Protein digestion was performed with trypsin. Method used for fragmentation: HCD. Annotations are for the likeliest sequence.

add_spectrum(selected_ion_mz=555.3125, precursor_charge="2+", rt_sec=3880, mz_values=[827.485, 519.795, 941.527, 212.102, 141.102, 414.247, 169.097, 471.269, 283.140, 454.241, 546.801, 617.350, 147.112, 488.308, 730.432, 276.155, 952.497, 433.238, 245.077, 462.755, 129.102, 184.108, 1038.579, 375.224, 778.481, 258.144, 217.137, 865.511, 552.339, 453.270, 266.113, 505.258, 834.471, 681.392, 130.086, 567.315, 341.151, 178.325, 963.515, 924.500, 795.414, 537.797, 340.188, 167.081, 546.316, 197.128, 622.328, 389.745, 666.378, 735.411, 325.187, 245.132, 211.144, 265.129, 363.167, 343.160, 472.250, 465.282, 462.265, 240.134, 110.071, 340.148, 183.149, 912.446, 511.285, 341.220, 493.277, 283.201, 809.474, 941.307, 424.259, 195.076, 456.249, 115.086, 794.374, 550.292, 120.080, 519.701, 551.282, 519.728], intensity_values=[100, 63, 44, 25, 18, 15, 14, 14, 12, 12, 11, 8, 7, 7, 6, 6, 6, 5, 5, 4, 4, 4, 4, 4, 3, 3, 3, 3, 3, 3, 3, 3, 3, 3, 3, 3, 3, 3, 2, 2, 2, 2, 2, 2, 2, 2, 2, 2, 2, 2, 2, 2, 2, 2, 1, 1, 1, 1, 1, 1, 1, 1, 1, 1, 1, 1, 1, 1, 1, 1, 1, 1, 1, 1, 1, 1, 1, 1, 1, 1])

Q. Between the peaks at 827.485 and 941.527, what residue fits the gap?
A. It works out to 114.042, which fits asparagine (N) (residue mass 114.043).

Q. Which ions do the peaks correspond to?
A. {"147.11": "y(1) +K", "276.16": "y(2) +E", "375.22": "y(3) +V", "488.31": "y(4) +L", "617.35": "y(5) +E", "730.43": "y(6) +L", "827.49": "y(7) +P", "414.25": "y(7)++", "941.53": "y(8) +N", "471.27": "y(8)++", "1038.58": "y(9) +P", "519.80": "y(9)++", "169.10": "b(2) +AP", "283.14": "b(3) +N", "493.28": "b(5) +PL", "834.47": "b(8) +ELV", "963.52": "b(9) +E", "129.10": "y(1)-H2O", "130.09": "y(1)-NH3", "258.14": "y(2)-H2O", "809.47": "y(7)-H2O", "924.50": "y(8)-NH3", "462.27": "y(8)-H2O++", "462.76": "y(8)-NH3++", "511.29": "y(9)-NH3++", "265.13": "b(3)-H2O", "266.11": "b(3)-NH3", "363.17": "b(4)-NH3", "141.10": "a(2)", "465.28": "a(5)", "546.80": "prec-NH3++", "183.15": "internal PL-CO", "184.11": "internal PN-CO", "211.14": "internal PL", "212.10": "internal PN", "325.19": "internal NPL", "340.19": "internal PLE", "453.27": "internal PLEL", "551.28": "internal PNPLE", "552.34": "internal PLELV"}

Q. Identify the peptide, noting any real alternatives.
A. APNPLELVEK
Posterior probability: 0.99